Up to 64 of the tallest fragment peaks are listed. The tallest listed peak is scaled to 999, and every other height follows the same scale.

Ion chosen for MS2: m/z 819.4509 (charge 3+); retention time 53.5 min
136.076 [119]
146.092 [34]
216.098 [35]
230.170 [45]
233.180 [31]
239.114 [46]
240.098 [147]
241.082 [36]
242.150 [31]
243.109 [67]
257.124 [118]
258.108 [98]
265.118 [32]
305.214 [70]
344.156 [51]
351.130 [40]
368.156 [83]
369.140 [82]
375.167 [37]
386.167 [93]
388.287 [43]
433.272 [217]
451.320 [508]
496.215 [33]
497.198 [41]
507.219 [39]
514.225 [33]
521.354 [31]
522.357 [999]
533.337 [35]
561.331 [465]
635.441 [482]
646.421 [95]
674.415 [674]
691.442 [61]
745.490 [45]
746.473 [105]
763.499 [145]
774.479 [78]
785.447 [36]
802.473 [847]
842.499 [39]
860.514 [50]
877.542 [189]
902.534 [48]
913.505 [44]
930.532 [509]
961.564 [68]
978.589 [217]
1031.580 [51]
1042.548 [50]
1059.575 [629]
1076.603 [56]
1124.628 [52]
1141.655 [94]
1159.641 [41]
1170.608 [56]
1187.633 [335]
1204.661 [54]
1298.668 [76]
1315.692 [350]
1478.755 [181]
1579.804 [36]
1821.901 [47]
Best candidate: [TMTpro]-QQLQQEQQYTNQLAK[TMTpro]
How sure: very strong
PTMs: a TMTpro tag on the N-terminus and a TMTpro tag on K15 | Calculated monoisotopic mass: 2455.3316 Da | Error: -0.3 ppm | Backbone bonds with an ion: 14 of 14 | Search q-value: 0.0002 | Protein match: Syntaxin-7 (Stx7, O70257) | Order not fixed by the main ion series: none
Marked peaks: y(2) 522.357, b(4) 802.473, b(3) 674.415, b(6) 1059.575, b(5) 930.532, y(1) 451.320, y(3) 635.441, b(2) 561.331, b(8) 1315.692, b(7) 1187.633, y(6) 978.589, b(1) 433.272, y(5) 877.542, b(9) 1478.755, internal QE-H2O 240.098, y(4) 763.499, immonium Y 136.076, internal QQ 257.124, y(4)-NH3 746.473, internal QE 258.108, a(3) 646.421, y(7) 1141.655, internal QQE 386.167, internal QQE-H2O 368.156, a(4) 774.479, b(8)-NH3 1298.668, cleaved tag 305.214, y(6)-NH3 961.564, internal NQ 243.109, b(7)-NH3 1170.608, y(7)-NH3 1124.628, internal TNQ 344.156, a(6) 1031.580, y(5)-NH3 860.514, b(6)-NH3 1042.548, a(5) 902.534, b(12) 1821.901, y(4)-H2O 745.490, b(5)-NH3 913.505, a(7) 1159.641, internal QYTN 507.219, b(4)-NH3 785.447, b(10) 1579.804, internal TN 216.098, a(2) 533.337, internal QQEQ 514.225, internal YT 265.118, internal QL 242.150

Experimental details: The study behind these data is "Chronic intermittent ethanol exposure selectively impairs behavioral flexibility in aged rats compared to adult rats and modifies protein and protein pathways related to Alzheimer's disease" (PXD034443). Sample species: Rattus norvegicus. The digestion used trypsin. Source instrument: Q Exactive HF.